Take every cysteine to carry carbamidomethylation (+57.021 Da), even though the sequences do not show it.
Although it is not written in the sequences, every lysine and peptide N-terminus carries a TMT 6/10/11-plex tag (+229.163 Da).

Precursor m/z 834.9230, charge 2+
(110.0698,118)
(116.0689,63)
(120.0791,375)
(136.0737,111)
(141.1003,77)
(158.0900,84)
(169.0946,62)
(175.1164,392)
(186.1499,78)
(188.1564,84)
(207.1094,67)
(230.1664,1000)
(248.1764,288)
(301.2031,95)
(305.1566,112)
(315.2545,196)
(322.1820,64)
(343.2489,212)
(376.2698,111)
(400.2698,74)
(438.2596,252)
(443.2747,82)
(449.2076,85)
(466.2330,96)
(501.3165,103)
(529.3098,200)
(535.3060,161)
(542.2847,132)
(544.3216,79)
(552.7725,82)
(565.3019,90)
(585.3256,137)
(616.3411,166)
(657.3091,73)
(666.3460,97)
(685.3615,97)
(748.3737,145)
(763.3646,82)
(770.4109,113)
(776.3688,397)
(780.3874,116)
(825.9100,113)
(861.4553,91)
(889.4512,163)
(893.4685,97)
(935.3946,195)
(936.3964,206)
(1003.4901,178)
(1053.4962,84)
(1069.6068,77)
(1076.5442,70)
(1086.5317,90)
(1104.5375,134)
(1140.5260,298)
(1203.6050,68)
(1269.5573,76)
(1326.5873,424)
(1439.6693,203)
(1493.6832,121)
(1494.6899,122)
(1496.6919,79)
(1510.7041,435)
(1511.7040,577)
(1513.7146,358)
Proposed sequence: LGESCINTVGSFR
How sure: 99%
Competing matches: n/a
Formula: C68[13C]4H118N19[15N]O23S; Calculated monoisotopic mass: 1667.8504 Da; From protein: Fibulin-1 (Fbln1, Q08879); Location: 231-243; Protein's organism: Mus musculus
Peak labels: 230.1664 -> cleaved tag | 1326.5873 -> y12 | 776.3688 -> b5 | 175.1164 -> y1 | 120.0791 -> immonium F | 1140.5260 -> y10 | 343.2489 -> b1 | 529.3098 -> b3 | 315.2545 -> a1 | 1003.4901 -> b7 | 616.3411 -> b4 | 889.4512 -> b6 | 748.3737 -> a5 | 1104.5375 -> b8 | 780.3874 -> y7 | 825.9100 -> parent-H2O²⁺ | 305.1566 -> y2-NH3 | 501.3165 -> a3 | 893.4685 -> y8 | 666.3460 -> y6 | 466.2330 -> y4 | 861.4553 -> a6 | 565.3019 -> y5 | 1086.5317 -> b8-H2O | 449.2076 -> y4-NH3 | 158.0900 -> y1-NH3 | 1053.4962 -> y9 | 763.3646 -> y7-NH3 | 1269.5573 -> y11 | 400.2698 -> b2 | 1076.5442 -> a8 | 1203.6050 -> b9 | 322.1820 -> y2

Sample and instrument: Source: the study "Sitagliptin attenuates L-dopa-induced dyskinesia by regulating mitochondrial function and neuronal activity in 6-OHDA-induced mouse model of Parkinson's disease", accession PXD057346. The specimen is from Mus musculus. Recorded for this sample: run type: fraction series; material: striatum; mixed conditions: vehicle + L-dopa and sitagliptin + L-dopa; fraction: fraction 01. enzyme=trypsin. MS instrument: Orbitrap Exploris 240 | fragmentation: HCD.